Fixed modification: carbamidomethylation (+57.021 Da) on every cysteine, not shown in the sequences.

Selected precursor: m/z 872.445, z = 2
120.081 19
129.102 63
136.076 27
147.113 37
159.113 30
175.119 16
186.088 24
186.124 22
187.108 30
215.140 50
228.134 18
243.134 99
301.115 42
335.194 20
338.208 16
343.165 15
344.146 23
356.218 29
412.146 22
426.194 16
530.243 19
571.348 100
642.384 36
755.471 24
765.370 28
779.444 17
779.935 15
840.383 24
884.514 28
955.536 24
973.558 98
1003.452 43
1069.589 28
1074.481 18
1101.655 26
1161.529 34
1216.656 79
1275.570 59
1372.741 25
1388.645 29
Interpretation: ELILNSAYCEQYIK - 90%
Modifications: only the fixed ones; Molecular formula: C78H122N18O25S; Theoretical neutral mass: 1742.8549 Da; Neutral mass: 1742.875 Da; Residues the ladder does not order: E1-L2, C9-I13
Annotated peaks: b2 at 243.134 | y1-H2O at 129.102 | y10 at 1275.570 | a2 at 215.140 | y7 at 1003.452 | y1 at 147.113 | y9 at 1161.529 | b3 at 356.218 | y11 at 1388.645 | imm Y at 136.076 | y6 at 840.383 | y8 at 1074.481 | b3-H2O at 338.208

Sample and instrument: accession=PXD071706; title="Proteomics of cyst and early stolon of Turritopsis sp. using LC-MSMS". The sample: organism: Turritopsis sp; material: early stolon; treatment: mechanical injury. Digestion: trypsin. How were the spectra acquired? On LTQ Orbitrap, using HCD.